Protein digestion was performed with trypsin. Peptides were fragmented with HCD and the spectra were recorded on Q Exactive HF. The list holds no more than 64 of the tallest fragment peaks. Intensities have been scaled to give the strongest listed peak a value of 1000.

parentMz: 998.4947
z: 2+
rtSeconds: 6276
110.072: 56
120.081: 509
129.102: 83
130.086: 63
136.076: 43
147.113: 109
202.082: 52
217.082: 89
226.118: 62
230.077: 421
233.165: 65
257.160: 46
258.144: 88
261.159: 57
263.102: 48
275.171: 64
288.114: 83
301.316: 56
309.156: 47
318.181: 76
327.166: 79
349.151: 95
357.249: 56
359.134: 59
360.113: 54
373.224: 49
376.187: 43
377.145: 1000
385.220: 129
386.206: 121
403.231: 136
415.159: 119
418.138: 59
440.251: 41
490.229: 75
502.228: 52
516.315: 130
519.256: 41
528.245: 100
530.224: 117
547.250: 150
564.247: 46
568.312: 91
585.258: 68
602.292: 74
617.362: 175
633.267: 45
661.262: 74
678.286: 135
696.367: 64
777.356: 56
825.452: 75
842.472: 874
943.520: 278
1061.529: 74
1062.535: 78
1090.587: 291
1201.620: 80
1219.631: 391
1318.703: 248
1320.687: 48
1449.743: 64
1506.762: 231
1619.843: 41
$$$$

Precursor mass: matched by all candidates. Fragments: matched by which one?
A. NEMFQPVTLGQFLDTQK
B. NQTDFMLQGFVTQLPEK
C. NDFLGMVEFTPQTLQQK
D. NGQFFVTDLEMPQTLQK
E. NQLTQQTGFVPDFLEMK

The answer is C. Matched b and y ions: 2 for A, 1 for B, 19 for C, 3 for D and 1 for E.

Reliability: 99%
Fragment matches: 120.081 is immonium F | 129.102 is y1-H2O | 130.086 is y1-NH3 | 147.113 is y1 | 202.082 is a2 | 226.118 is int PQ | 230.077 is b2 | 233.165 is int FL-CO | 257.160 is y2-H2O | 258.144 is y2-NH3 | 261.159 is int FL | 263.102 is int DF | 275.171 is y2 | 309.156 is int TPQ-H2O | 318.181 is int FLG | 327.166 is int TPQ | 349.151 is a3 | 359.134 is b3-H2O | 376.187 is int DFL | 377.145 is b3 | 385.220 is y3-H2O | 386.206 is y3-NH3 | 403.231 is y3 | 440.251 is int PQTL | 490.229 is b4 | 516.315 is y4 | 519.256 is a5 | 530.224 is b5-NH3 | 547.250 is b5 | 568.312 is int PQTLQ | 617.362 is y5 | 661.262 is b6-NH3 | 678.286 is b6 | 696.367 is int PQTLQQ | 777.356 is b7 | 825.452 is y7-NH3 | 842.472 is y7 | 943.520 is y8 | 1090.587 is y9 | 1201.620 is y10-H2O | 1219.631 is y10 | 1318.703 is y11 | 1449.743 is y12 | 1506.762 is y13 | 1619.843 is y14